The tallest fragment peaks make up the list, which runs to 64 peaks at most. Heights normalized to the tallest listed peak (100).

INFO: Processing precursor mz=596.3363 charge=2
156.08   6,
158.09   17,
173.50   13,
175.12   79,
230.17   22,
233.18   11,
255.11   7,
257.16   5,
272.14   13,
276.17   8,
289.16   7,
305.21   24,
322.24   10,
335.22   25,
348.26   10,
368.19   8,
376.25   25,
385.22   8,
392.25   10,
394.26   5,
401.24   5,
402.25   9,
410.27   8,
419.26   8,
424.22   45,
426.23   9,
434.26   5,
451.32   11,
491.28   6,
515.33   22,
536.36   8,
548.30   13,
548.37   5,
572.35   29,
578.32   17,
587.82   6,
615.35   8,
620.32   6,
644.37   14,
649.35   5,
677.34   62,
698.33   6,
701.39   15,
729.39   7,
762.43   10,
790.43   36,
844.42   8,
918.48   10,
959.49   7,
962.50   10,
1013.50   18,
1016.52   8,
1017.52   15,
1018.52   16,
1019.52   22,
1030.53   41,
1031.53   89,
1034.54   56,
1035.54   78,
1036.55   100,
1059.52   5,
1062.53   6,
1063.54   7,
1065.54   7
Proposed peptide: (+304.21)-GEEGIQVR
Match confidence: high, 99%
Mods: a TMTpro tag on the N-terminus; Explained intensity: 29%; Cleavages seen: 6 of 7; Organism: Rattus norvegicus
Marked peaks: 158.09 y1-NH3 | 175.12 y1 | 257.16 y2-NH3 | 305.21 cleaved tag | 385.22 y3-NH3 | 402.25 y3 | 491.28 b2 | 515.33 y4 | 572.35 y5 | 587.82 precursor-NH3++ | 620.32 b3 | 649.35 a4 | 677.34 b4 | 701.39 y6 | 762.43 a5 | 790.43 b5 | 918.48 b6

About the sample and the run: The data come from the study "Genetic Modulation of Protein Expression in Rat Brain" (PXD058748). Species sampled: Rattus norvegicus. Sample details: material: whole brain. The sample was digested using trypsin. Data were collected with HCD fragmentation on Orbitrap Fusion.